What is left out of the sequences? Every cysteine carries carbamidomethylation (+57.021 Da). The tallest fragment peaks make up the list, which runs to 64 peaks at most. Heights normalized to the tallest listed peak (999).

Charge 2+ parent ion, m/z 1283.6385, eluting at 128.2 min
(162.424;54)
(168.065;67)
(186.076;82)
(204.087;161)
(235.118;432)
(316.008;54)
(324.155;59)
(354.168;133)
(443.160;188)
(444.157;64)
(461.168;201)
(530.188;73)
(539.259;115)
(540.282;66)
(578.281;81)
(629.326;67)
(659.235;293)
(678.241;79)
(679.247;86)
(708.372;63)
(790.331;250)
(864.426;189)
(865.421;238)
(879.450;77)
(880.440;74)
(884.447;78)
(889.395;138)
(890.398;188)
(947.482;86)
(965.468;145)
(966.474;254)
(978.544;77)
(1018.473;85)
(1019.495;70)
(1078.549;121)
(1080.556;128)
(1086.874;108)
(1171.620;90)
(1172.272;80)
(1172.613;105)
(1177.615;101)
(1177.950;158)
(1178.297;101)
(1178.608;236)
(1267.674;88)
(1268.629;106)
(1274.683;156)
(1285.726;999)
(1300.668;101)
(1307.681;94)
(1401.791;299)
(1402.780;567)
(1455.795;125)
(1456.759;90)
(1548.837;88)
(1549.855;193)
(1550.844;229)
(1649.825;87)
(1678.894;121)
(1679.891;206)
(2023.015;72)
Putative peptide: [+42.0106]-MESASELVEFPLLLTPIDSNYR
Est. probability: 0.90
Modified residues: acetylation on the N-terminus
Calculated monoisotopic mass: 2565.2673 Da
Precursor error: -1.9 ppm
Explained intensity: 24%
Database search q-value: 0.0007
Precursor neutral mass: 2565.262 Da
Order not shown by the fragments: M1-A4, S5-L7, P11-L13, P16-D18, S19-R22
What each peak is: 539.259 [y4+] | 864.426 [y7+] | 965.468 [y8+] | 1078.549 [y9+] | 1401.791 [y12+] | 1548.837 [y13+] | 461.168 [b4+] | 790.331 [b7+] | 889.395 [b8+] | 1080.556 [y19-NH3++] | 443.160 [b4-H2O+] | 530.188 [b5-H2O+] | 659.235 [b6-H2O+]

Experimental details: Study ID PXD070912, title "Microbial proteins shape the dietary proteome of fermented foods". Conditions of this sample: material: tempeh; extract: SDS lysate, S-Trap tryptic peptides. The protein sample was treated with trypsin for digestion. The instrument in this experiment was Orbitrap Exploris 480; ions were fragmented by HCD.